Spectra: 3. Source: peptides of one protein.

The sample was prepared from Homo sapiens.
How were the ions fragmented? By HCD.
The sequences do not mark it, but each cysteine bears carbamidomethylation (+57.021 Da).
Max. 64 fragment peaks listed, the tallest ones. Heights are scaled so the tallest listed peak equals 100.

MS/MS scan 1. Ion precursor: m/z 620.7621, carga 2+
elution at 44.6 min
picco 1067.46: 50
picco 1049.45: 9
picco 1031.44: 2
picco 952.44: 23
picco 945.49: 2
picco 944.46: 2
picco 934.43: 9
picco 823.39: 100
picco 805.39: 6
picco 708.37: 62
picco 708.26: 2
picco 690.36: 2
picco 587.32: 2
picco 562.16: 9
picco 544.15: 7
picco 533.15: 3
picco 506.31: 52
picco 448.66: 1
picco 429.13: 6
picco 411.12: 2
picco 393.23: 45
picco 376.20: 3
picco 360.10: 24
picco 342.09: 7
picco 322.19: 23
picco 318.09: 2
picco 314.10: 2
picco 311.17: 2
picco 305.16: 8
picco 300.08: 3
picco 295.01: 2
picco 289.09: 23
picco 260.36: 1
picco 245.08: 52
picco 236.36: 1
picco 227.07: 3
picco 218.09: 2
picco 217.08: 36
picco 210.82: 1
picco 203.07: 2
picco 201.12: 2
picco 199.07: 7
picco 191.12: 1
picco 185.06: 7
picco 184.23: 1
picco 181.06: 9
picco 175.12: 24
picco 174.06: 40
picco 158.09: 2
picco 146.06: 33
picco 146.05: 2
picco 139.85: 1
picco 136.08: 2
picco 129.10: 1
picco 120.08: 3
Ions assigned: 120.08 = imm. F | 146.06 = a1 | 158.09 = y1-NH3 | 174.06 = b1 | 175.12 = y1 | 185.06 = internal DS-H2O | 203.07 = internal DS | 217.08 = internal DE-CO | 227.07 = internal DE-H2O | 245.08 = internal DE | 289.09 = b2 | 300.08 = internal DSD-H2O | 305.16 = y2-NH3 | 311.17 = y5^2+ | 318.09 = internal DSD | 322.19 = y2 | 342.09 = internal DED-H2O | 360.10 = internal DED | 376.20 = y3-NH3 | 393.23 = y3 | 506.31 = y4 | 533.15 = b4 | 690.36 = y6-H2O | 708.37 = y6 | 805.39 = y7-H2O | 823.39 = y7 | 934.43 = y8-H2O | 952.44 = y8 | 1049.45 = y9-H2O | 1067.46 = y9
Proposed peptides:
1) (ac)-MDEDSDIAFR, probability 99%

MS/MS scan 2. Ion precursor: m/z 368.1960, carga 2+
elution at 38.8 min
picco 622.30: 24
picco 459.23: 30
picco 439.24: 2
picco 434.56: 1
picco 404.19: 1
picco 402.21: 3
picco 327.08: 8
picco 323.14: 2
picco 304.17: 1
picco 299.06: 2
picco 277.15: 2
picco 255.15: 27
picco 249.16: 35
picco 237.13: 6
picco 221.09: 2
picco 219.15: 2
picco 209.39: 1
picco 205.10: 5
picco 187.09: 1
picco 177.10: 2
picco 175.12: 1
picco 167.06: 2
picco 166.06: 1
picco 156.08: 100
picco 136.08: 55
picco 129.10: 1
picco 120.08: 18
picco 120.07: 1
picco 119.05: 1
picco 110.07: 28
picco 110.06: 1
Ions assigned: 110.07 = imm. H | 120.08 = imm. F | 136.08 = imm. Y | 156.08 = y1 | 177.10 = internal GF-CO | 205.10 = internal GF | 221.09 = internal YG | 237.13 = y2-H2O | 249.16 = a2 | 255.15 = y2 | 277.15 = b2 | 304.17 = internal GFV | 402.21 = y3 | 459.23 = y4 | 622.30 = y5
Proposed peptides:
1) IYGFVH, probability 98%

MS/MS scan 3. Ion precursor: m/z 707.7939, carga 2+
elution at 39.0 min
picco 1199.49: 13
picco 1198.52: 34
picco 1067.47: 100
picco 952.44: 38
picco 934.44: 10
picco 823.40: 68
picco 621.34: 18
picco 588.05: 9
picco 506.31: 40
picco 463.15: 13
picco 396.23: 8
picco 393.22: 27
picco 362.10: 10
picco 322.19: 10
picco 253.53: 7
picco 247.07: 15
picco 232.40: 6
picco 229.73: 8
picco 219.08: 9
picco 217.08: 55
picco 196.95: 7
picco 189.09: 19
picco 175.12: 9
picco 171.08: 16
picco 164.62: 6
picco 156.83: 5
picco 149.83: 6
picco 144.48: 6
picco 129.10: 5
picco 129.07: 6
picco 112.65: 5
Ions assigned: 175.12 = y1 | 189.09 = a2 | 217.08 = b2 | 219.08 = internal DM-CO | 247.07 = internal DM | 322.19 = y2 | 362.10 = internal DMD | 393.22 = y3 | 463.15 = b4 | 506.31 = y4 | 621.34 = y5 | 823.40 = y7 | 952.44 = y8 | 1067.47 = y9 | 1198.52 = y10
Proposed peptides:
1) TDMDEDSDIAFR, probability 99%

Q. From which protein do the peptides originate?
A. Galactoside-binding soluble lectin 13 (LGALS13, Q9UHV8).

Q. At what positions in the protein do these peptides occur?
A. TDMDEDSDIAFR (42-53), MDEDSDIAFR (44-53), IYGFVH (109-114).

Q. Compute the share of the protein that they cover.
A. 18 of 139 residues covered (13%).